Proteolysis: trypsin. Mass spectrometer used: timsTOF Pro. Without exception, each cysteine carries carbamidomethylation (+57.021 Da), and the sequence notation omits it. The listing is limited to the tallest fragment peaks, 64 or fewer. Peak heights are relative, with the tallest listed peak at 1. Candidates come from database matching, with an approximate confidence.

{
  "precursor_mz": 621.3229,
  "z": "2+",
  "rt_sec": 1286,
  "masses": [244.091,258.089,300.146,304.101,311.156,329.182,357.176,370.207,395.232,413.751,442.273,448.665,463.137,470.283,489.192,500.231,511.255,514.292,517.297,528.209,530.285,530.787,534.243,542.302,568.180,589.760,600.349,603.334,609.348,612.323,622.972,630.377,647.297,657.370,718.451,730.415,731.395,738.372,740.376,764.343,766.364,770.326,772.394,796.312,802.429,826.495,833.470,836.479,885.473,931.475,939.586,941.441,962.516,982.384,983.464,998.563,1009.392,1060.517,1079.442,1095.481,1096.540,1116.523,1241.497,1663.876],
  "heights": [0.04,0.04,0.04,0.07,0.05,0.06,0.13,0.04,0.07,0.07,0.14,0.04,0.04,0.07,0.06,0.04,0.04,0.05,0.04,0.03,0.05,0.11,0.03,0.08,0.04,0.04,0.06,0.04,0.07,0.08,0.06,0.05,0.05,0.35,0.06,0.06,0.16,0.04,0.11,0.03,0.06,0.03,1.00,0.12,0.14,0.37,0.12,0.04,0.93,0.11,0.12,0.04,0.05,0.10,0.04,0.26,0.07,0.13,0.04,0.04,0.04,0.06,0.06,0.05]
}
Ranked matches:
1. GGELIDGGPWLK (prob. 0.90)
PTMs: none
Elemental formula: C57H88N14O17
Calculated monoisotopic mass: 1240.6452 Da
Precursor error: -11.2 ppm
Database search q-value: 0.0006
Neutral mass: 1240.631 Da
Order not fixed by the main ion series: G1-E3, G8-K12
Matched peaks:
mz,ion
600.35,y5
657.37,y6
772.39,y7
885.47,y8
998.56,y9
244.09,b3
357.18,b4
329.18,a4
612.32,precursor-H2O 2+